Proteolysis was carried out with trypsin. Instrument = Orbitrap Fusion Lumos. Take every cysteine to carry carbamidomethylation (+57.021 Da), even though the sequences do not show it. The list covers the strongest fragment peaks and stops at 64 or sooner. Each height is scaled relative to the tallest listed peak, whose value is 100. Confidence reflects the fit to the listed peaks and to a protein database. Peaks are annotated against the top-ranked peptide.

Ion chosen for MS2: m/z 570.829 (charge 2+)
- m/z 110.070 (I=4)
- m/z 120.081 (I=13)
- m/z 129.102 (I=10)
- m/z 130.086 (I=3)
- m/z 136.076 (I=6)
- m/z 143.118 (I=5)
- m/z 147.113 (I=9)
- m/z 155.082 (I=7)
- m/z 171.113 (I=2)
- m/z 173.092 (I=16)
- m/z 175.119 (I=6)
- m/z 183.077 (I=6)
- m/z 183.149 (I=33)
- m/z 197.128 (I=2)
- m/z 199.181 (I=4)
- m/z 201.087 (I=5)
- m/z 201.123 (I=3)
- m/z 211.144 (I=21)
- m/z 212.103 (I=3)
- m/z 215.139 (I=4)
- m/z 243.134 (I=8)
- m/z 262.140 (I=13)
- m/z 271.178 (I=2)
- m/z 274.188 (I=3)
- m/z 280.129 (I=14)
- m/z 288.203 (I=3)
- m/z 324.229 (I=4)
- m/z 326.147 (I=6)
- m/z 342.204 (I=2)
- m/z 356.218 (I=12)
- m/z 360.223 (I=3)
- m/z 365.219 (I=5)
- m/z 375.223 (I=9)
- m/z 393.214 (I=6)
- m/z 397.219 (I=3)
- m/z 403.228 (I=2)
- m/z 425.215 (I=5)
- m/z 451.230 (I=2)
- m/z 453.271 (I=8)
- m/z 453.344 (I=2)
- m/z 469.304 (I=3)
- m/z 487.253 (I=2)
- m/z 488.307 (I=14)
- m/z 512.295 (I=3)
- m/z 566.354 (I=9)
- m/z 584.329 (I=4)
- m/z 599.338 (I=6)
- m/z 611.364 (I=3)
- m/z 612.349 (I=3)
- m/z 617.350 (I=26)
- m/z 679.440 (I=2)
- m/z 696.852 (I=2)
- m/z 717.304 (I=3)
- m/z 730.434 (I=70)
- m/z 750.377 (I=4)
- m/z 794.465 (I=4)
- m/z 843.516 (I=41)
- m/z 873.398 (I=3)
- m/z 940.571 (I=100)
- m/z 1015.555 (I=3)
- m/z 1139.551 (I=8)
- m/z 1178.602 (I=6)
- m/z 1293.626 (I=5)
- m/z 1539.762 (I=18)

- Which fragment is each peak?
  y(1)-H2O = 129.102; y(1)-NH3 = 130.086; y(1) = 147.113; a(2) = 173.092; b(2)-H2O = 183.077; PL-CO internal = 183.149; b(2) = 201.087; PL internal = 211.144; LE-CO internal = 215.139; LE internal = 243.134; y(2) = 262.140; b(3)-H2O = 280.129; PLL internal = 324.229; LLD internal = 342.204; LLE internal = 356.218; y(3) = 375.223; b(4)-H2O = 393.214; PLLE internal = 453.271; LLEL internal = 469.304; y(4) = 488.307; PLLEL internal = 566.354; y(5)-H2O = 599.338; y(5) = 617.350; PLLELL internal = 679.440; y(6) = 730.434; y(7) = 843.516; y(8) = 940.571

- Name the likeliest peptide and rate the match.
  - EAPLLELLDK - high, 99%

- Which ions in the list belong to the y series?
  y1, y2, y3, y4, y5, y6, y7 and y8.